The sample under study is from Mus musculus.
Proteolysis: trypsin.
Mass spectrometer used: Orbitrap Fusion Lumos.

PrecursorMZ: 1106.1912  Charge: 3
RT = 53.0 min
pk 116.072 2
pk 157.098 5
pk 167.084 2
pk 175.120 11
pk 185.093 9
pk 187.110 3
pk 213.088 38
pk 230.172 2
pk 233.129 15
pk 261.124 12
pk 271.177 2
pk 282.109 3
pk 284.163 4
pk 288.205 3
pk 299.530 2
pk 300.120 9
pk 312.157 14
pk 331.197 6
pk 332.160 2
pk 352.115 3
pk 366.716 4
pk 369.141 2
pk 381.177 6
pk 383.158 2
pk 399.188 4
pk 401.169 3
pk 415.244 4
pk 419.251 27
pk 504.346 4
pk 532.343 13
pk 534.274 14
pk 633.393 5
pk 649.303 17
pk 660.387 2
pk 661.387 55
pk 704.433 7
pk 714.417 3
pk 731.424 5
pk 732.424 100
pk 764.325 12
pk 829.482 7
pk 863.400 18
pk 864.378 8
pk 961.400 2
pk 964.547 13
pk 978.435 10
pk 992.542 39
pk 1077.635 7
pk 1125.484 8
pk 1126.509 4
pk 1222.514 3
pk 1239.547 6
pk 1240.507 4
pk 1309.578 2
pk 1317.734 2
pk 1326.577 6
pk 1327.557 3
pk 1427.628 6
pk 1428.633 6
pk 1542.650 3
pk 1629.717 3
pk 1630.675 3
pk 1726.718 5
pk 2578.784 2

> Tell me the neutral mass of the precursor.
The neutral mass is 3315.552 Da, from (m/z − 1.00728) × 3.

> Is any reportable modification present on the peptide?
Yes, modified as follows: a TMTpro tag on the N-terminus.

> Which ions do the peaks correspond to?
{"y(1)+ +R": 175.12, "y(2)+ +L": 288.21, "y(4)+ +DM": 534.27, "y(5)+ +D": 649.30, "y(6)+ +D": 764.33, "y(7)+ +V": 863.40, "y(8)+ +D": 978.44, "y(9)+ +F": 1125.48, "y(10)+ +N": 1239.55, "y(11)+ +S": 1326.58, "y(12)+ +T": 1427.63, "y(13)+ +D": 1542.65, "y(15)+ +PS": 1726.72, "b(1)+ +[+304.2071]-N": 419.25, "b(2)+ +L": 532.34, "b(3)+ +E": 661.39, "b(4)+ +A": 732.42, "b(5)+ +P": 829.48, "b(6)+ +Y": 992.54, "y(2)-NH3+": 271.18, "y(8)-NH3+": 961.40, "y(10)-NH3+": 1222.51, "b(4)-H2O+": 714.42, "a(2)+": 504.35, "a(3)+": 633.39, "a(4)+": 704.43, "a(6)+": 964.55, "int SP-CO": 157.10, "int SP-H2O": 167.08, "int SP": 185.09, "int VS": 187.11, "int PD": 213.09, "int PY-CO": 233.13, "int PY": 261.12, "int PSD-H2O": 282.11, "int PSD": 300.12, "int PDV": 312.16, "int APY": 332.16, "int PDVS": 399.19, "int PSDT": 401.17, "y(12)+ iso1": 1428.63}

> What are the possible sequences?
- [+304.2071]-NLEAPYIPDVSSPSDTSNFDVDDDMLR [0.99]

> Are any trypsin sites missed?
Zero missed sites.

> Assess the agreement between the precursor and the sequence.
Calculated m/z 1106.1877 implies an error of +3.1 ppm.

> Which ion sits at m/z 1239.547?
Peak m/z 1239.547 -> y(10)+: the last 10 residues (NFDVDDDMLR), charge 1+.